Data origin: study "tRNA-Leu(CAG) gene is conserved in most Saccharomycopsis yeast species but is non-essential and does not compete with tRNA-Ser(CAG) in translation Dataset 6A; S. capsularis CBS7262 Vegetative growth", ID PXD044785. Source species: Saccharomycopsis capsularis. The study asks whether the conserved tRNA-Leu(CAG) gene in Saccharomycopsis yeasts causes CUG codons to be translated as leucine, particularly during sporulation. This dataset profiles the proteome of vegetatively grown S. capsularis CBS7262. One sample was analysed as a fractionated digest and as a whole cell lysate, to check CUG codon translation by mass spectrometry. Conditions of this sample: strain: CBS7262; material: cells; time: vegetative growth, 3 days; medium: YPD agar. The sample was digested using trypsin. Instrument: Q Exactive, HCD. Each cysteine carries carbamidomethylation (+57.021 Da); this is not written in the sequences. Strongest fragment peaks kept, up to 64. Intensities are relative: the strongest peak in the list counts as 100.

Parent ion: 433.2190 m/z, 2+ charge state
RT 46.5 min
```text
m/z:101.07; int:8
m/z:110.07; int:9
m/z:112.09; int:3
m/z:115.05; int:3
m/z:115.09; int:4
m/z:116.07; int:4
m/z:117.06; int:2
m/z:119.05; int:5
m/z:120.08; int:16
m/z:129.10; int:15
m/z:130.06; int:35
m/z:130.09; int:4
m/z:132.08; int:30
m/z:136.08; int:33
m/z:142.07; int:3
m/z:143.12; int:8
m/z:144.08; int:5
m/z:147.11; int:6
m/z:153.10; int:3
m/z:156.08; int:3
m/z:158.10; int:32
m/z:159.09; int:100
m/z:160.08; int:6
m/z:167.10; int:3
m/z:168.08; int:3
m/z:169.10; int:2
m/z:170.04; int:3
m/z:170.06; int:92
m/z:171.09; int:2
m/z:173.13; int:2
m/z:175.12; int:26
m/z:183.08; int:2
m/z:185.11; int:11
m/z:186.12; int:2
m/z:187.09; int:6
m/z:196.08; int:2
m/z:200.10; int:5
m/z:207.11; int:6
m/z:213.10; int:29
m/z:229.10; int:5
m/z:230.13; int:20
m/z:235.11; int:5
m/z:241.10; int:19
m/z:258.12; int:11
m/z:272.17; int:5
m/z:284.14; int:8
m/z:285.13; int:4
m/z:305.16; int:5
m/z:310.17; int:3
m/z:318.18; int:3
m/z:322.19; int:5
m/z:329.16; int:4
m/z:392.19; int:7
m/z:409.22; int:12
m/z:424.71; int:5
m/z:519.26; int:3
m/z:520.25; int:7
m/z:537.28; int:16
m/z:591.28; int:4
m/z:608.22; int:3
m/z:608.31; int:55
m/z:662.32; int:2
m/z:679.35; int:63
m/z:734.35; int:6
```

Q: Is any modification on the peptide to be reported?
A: None to report.

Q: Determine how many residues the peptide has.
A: Number of residues: 7.

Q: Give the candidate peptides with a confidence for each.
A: WAAQSFR
Confidence: high

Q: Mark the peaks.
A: {"101.07": "Q immonium", "112.09": "R-NH3 immonium", "120.08": "F immonium", "159.09": "W immonium", "175.12": "y1", "200.10": "int. AQ", "207.11": "int. SF-CO", "230.13": "a2", "235.11": "int. SF", "258.12": "b2", "305.16": "y2-NH3", "322.19": "y2", "329.16": "b3", "392.19": "y3-NH3", "409.22": "y3", "424.71": "p-NH3 2+", "519.26": "y4-H2O", "520.25": "y4-NH3", "537.28": "y4", "591.28": "y5-NH3", "608.31": "y5", "662.32": "y6-NH3", "679.35": "y6"}

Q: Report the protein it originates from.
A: 5-methyltetrahydropteroyltriglutamate--homocysteine S-methyltransferase (DASC09_046730, A0AAV5QT74, Saccharomycopsis crataegensis), residues 632 to 638.

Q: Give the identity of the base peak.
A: The signal at m/z 159.09 corresponds to W immonium, namely the immonium ion of tryptophan.